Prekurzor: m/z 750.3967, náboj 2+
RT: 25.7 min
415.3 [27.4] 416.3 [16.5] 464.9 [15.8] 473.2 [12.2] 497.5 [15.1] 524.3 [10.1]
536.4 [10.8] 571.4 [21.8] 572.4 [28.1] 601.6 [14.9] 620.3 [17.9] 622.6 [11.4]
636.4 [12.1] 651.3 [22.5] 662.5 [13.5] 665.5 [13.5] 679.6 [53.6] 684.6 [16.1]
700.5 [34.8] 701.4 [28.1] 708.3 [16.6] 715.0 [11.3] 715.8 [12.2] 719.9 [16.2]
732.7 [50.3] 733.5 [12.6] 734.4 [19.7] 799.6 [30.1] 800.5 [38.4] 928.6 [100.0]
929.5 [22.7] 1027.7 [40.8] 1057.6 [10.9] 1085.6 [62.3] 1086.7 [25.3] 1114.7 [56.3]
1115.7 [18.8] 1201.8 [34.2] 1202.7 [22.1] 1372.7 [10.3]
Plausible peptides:
- AAGVSSVEVERPGNK (confidence 99%)
Elemental formula: C62H106N20O23
Precursor mass error: +3.2 ppm
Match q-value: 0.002
Measured neutral mass: 1498.779 Da
Order not shown by the fragments: G3-V4, P12-K15
Annotation: 928.6 y8, 1085.6 b11, 1114.7 y10, 679.6 y13++, 1027.7 y9, 800.5 b9, 700.5 y6, 1201.8 y11, 799.6 y7, 572.4 b7, 415.3 y4, 1086.7 b11 M+1, 1202.7 y11 M+1, 571.4 y5, 1115.7 y10 M+1, 464.9 y8++, 601.6 y11++, 473.2 b6, 715.0 y14++

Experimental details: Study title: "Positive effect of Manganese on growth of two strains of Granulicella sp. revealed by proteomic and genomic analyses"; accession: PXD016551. The sample was prepared from Granulicella sp. The study tests how manganese, the trace element that best enhanced growth, changes the cytosolic proteome of two Acidobacteria strains (Granulicella sp. 5B5 and WH15) isolated from decaying wood. Cultures grown in PSYL5 medium with MnCl2 or without trace elements were harvested at day 4 in triplicate, and protein lanes were cut into gel slices for LC-MS/MS. The sample: strain: 5B5; genome: CP046444; material: cells (cytosolic protein extract); time: day 4 of growth; medium: PSYL5 medium. Enzyme: trypsin. Mass spectrometer: LTQ Orbitrap Velos. Fragmentation method: CID. Expect fragment mass errors of up to 0.5 m/z.